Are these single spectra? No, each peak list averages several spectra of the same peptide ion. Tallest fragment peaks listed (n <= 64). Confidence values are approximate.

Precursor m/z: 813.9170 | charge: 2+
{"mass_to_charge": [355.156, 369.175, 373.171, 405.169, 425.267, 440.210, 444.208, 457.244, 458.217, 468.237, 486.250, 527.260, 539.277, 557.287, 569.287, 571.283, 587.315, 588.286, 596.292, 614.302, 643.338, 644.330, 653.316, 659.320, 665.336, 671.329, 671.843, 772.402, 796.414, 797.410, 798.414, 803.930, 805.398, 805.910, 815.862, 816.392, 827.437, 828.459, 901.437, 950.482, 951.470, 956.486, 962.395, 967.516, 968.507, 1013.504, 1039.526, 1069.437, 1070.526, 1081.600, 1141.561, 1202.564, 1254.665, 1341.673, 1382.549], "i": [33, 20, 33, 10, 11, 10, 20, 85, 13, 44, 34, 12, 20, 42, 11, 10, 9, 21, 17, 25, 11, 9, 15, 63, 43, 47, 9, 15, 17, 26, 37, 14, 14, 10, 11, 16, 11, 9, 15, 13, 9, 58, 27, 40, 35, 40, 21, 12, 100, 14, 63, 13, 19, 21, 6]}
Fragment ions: 457.244 = y4, 588.286 = y5, 659.320 = y6, 772.402 = y7, 956.486 = y9, 1013.504 = y10, 1070.526 = y11, 1141.561 = y12, 571.283 = y12^2, 1341.673 = y14, 373.171 = b4, 486.250 = b5, 557.287 = b6, 614.302 = b7, 671.329 = b8, 1039.526 = b12, 527.260 = y11-17^2, 355.156 = b4-18, 468.237 = b5-18, 539.277 = b6-18, 596.292 = b7-18, 653.316 = b8-18, 950.482 = b11-18, 643.338 = a8, 805.398 = p-17^2, 644.330 = a8+i, 805.910 = p-17^2+i, 951.470 = b11-18+i
Matches: {"DAVSLAGGPSIAMPQGR": 0.99}
Modified residues: none
Molecular formula: C68H115N21O23S

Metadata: Origin (species): Zea mays. Fragmentation = CID.